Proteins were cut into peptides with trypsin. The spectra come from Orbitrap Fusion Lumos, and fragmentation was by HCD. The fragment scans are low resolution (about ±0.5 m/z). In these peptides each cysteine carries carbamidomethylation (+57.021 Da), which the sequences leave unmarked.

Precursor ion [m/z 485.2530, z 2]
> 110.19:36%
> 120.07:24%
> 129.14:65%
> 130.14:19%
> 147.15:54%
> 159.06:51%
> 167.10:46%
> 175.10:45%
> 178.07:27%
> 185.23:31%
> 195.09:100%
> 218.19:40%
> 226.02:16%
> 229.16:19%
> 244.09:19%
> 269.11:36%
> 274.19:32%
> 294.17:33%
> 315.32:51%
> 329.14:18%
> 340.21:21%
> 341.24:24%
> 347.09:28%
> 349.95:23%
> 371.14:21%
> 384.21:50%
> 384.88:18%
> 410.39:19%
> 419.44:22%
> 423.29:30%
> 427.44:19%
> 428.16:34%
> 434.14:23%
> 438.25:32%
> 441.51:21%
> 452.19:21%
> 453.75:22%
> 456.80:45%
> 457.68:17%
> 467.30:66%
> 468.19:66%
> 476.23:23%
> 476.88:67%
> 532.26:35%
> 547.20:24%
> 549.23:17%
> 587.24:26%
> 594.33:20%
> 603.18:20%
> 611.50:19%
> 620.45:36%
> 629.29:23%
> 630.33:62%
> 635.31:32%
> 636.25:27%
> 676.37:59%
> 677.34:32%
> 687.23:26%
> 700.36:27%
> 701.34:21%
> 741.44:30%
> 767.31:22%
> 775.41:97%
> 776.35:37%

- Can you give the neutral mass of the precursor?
  From (m/z − 1.00728) × 2 we get 968.491 Da.

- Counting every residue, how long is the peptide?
  It contains 9 residues.

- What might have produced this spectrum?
  GHVELSEAK
Reliability: 99%

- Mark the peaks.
  immonium H (110.19) | y1-H2O (129.14) | y1 (147.15) | a2 (167.10) | b2 (195.09) | y2 (218.19) | y5 2+ (274.19) | b3 (294.17) | y3 (347.09) | b4 (423.29) | y4 (434.14) | y8 2+ (456.80) | parent-H2O 2+ (476.23) | y5 (547.20) | y6 (676.37) | y6 M+1 (677.34) | y7 (775.41) | y7 M+1 (776.35)